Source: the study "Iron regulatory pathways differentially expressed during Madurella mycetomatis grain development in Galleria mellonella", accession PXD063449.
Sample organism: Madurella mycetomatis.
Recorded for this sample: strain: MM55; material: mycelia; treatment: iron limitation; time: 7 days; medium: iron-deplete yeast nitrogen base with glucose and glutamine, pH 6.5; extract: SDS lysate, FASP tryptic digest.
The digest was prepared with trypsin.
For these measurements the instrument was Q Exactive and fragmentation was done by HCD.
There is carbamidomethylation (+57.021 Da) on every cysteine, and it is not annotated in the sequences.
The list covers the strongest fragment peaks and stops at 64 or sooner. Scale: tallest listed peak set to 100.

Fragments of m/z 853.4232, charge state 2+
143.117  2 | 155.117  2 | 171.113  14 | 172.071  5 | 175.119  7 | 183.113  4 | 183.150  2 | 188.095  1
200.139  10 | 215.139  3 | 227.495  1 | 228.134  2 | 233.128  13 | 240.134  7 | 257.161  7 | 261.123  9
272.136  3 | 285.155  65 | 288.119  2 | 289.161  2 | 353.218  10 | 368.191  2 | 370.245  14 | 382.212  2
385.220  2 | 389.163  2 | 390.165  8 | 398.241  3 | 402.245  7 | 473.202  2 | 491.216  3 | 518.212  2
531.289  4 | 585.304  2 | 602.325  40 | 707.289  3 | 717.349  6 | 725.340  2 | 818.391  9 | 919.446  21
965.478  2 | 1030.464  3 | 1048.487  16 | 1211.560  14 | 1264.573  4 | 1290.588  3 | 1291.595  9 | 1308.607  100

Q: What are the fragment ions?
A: 175.119 = y1 +R; 289.161 = y2 +N; 402.245 = y3 +L; 531.289 = y4 +E; 602.325 = y5 +A; 717.349 = y6 +D; 818.391 = y7 +T; 919.446 = y8 +T; 1048.487 = y9 +E; 1211.560 = y10 +Y; 1308.607 = y11 +P; 171.113 = b2 +IG; 285.155 = b3 +N; 398.241 = b4 +I; 272.136 = y2-NH3; 385.220 = y3-NH3; 585.304 = y5-NH3; 1290.588 = y11-H2O; 143.117 = a2; 257.161 = a3; 370.245 = a4; 172.071 = int. GN; 200.139 = int. NI-CO; 228.134 = int. NI; 233.128 = int. PY-CO; 261.123 = int. PY; 288.119 = int. TDA; 389.163 = int. TTDA; 390.165 = int. PYE; 491.216 = int. PYET; 707.289 = int. PYETTD

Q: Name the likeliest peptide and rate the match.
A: IGNIPYETTDAELNR
Estimated probability: 99%

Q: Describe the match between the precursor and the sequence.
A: A theoretical m/z of 853.4232 puts the error at 0.0 ppm.

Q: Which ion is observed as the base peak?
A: m/z 1308.607 = y11; the last 11 residues (PYETTDAELNR), charge 1+.

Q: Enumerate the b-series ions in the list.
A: b2, b3 and b4.